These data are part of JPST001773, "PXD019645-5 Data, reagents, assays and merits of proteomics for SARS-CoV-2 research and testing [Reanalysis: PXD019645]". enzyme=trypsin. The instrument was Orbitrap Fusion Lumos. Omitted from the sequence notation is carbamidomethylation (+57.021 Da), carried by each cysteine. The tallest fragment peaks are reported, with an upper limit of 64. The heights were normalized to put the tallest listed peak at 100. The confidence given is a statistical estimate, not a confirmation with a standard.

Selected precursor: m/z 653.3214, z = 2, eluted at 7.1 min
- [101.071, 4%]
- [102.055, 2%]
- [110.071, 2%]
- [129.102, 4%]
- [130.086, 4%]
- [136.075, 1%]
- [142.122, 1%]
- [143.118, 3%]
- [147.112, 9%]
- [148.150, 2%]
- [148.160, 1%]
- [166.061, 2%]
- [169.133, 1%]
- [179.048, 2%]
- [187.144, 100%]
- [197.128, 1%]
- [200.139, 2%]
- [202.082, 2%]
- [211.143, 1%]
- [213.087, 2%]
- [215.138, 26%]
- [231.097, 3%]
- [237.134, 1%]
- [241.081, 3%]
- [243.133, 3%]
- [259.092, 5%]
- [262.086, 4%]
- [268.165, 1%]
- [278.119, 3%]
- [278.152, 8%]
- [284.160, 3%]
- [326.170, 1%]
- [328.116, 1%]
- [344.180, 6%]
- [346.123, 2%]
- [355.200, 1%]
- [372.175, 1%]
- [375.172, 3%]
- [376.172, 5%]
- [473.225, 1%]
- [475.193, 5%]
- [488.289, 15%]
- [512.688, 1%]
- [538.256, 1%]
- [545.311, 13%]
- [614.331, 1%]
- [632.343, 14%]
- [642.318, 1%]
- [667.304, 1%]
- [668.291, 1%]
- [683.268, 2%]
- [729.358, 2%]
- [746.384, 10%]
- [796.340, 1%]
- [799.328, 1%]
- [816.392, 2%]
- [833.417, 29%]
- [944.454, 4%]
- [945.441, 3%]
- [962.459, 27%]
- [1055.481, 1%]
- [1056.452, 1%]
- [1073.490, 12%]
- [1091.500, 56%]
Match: TLEESNSGPLMK (99%)
Formula: C54H92N14O21S; Theoretical neutral mass: 1304.6282 Da; Intensity explained: 86%; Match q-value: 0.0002; Observed mass: 1304.628 Da; Residues the ladder does not order: T1-L2, P9-L10
Ion assignments:
  147.11 y1
  278.15 y2
  488.29 y4
  545.31 y5
  632.34 y6
  746.38 y7
  833.42 y8
  962.46 y9
  1091.50 y10
  215.14 b2
  344.18 b3
  473.23 b4
  129.10 y1-H2O
  130.09 y1-NH3
  614.33 y6-H2O
  729.36 y7-NH3
  816.39 y8-NH3
  944.45 y9-H2O
  945.44 y9-NH3
  1073.49 y10-H2O
  197.13 b2-H2O
  326.17 b3-H2O
  187.14 a2
  202.08 SN internal
  211.14 PL internal
  231.10 EE-CO internal
  241.08 EE-H2O internal
  243.13 LE internal
  259.09 EE internal
  268.17 GPL internal
  328.12 EES-H2O internal
  346.12 EES internal
  355.20 SGPL internal
  372.18 LEE internal
  102.06 E immonium